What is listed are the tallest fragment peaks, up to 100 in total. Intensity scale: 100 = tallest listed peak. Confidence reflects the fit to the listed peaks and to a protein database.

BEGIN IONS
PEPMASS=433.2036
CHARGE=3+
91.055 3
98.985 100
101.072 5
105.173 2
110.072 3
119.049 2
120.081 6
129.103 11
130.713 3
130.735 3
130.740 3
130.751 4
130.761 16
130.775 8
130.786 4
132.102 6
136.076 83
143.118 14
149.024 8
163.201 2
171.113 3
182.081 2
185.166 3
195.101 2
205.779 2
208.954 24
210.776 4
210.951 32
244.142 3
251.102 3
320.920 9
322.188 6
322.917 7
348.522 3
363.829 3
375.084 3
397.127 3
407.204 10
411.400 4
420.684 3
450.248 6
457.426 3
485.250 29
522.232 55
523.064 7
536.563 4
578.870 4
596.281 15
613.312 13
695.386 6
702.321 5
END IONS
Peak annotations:
m/z 101.072: immonium Q
m/z 120.081: immonium F
m/z 136.076: immonium Y
m/z 182.081: y1+
m/z 195.101: b3-H2O++
m/z 244.142: b2+
m/z 407.204: b3+
m/z 485.250: y3+
m/z 522.232: b4+
m/z 596.281: y4-NH3+
m/z 613.312: y4+
Ranked matches:
#1 RSYDYQFRY (99%)
PTMs: none
Elemental formula: C60H80N16O17
Theoretical neutral mass: 1296.5887 Da
Precursor mass error: +0.2 ppm
Bond coverage: 6 of 8
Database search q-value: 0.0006
Species: Homo sapiens
Precursor neutral mass: 1296.589 Da
Order taken from the database: R1-S2, F7-R8

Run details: Sample source (organism): Homo sapiens. Experimental condition: material: leukemic blasts; clinical group: acute myeloid leukemia; extract: MHC class I peptides. No protease digestion was performed before the peptides were measured. Acquisition instrument: Q Exactive HF.